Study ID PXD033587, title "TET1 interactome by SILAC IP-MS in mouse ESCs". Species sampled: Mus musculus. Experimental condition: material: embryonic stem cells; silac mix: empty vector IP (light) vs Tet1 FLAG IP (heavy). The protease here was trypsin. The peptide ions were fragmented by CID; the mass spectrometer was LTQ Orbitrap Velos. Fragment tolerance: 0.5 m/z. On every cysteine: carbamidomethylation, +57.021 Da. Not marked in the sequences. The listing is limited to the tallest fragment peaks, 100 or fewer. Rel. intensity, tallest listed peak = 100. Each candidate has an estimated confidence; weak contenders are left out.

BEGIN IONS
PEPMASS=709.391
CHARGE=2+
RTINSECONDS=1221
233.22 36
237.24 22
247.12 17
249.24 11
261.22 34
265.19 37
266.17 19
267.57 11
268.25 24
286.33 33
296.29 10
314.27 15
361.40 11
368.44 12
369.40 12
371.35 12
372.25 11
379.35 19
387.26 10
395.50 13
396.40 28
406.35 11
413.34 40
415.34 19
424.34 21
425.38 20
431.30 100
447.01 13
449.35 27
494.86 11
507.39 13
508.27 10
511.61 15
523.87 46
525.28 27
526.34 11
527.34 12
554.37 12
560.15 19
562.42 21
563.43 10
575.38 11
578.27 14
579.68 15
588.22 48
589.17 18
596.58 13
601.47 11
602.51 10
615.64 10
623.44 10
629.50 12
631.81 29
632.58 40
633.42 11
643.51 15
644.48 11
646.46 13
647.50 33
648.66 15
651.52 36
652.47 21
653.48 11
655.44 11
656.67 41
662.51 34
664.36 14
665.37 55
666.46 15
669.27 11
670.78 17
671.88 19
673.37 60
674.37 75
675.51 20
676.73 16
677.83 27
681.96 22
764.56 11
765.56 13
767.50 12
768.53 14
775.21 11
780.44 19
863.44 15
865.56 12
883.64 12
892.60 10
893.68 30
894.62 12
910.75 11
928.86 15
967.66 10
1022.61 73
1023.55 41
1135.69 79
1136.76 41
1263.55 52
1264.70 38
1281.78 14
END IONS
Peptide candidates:
- LEELR[+10.0083]NQELQK[+8.0142] (prob. 99%)
Modifications: a heavy SILAC label on R5 and a heavy SILAC label on K11; Share of listed intensity explained: 26%; Cleavages seen: 7 of 10; Source protein: Paraspeckle component 1 (Pspc1, Q8R326); Position in protein: 333-343; Residues the ladder does not order: L1-E3, L4-R5
What each peak is: b9 (1135.69), b8 (1022.61), y8 2+ (523.87), b8 M+1 (1023.55), b9 M+1 (1136.76), b10 2+ (632.58), y2-H2O (265.19), b5 (651.52), b7 (893.68), y3 (396.40), y4 (525.28), y3-NH3 (379.35), b6 (765.56), y4-H2O (507.39), b7 M+1 (894.62), y6 (767.50), b3 (372.25), y4 M+1 (526.34), y5 (653.48)